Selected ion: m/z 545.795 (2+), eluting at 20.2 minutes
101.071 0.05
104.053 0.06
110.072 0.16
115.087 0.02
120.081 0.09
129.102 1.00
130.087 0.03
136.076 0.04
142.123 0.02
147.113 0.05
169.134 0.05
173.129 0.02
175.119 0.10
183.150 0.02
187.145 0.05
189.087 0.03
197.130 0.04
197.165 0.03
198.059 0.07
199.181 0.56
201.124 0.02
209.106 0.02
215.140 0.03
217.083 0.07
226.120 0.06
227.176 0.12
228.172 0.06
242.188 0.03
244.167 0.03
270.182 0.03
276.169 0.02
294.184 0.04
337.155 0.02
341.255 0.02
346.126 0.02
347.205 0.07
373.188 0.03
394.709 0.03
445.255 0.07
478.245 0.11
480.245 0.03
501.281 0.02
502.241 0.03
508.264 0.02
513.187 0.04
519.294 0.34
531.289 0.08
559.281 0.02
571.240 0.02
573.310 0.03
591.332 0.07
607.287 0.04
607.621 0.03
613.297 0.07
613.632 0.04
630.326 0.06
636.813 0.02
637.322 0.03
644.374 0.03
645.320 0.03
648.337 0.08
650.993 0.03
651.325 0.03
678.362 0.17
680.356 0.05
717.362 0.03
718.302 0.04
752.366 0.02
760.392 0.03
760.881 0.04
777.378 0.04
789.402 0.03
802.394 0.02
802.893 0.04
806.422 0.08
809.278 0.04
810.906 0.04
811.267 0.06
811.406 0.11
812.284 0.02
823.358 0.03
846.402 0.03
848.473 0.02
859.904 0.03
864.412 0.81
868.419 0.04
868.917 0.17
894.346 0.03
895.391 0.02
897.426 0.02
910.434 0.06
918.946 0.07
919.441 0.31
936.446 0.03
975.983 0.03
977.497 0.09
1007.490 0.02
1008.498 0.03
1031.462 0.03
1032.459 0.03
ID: LISEEPQFK (99%)
PTMs: none
Chemical formula: C50H79N11O16
Share of listed intensity explained: 48%
Bond coverage: 7 of 8
Protein: UPF0251 protein MMP0619 (MMP0619, Q6LZK8)
Organism: Methanococcus maripaludis
Observed mass: 1089.575 Da
Residues whose order the peaks leave open: P6-Q7
Peak assignments: y1-H2O 129.102 | y7 864.412 | a2 199.181 | y4 519.294 | b2 227.176 | F immonium 120.081 | y8 977.497 | y5 648.337 | y5-H2O 630.326 | Q immonium 101.071 | y1 147.113 | y2 294.184 | y6 777.378 | internal PQF 373.188 | y1-NH3 130.087 | y7-H2O 846.402 | y8-H2O 2+ 480.245 | internal SEE 346.126 | y4-H2O 501.281
Likely also present: VKITDTSFRDAHQSLMATR [z=4] - y1 175.119 | b2 228.172 | y2 276.169 | b3 341.255 | y3 347.205 | y4 478.245 | y5 591.332 | y6 678.362 | y7 806.422

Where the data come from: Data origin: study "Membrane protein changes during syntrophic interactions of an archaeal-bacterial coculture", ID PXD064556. Organisms in this study: Nitratidesulfovibrio vulgaris str. Hildenborough and Methanococcus maripaludis S2. Experimental condition: treatment: monoculture; material: whole cells; medium: CCMA medium, anaerobic, 37 °C; time: stationary phase. Protein digestion was performed with trypsin. Instrument: Orbitrap Exploris 480, HCD.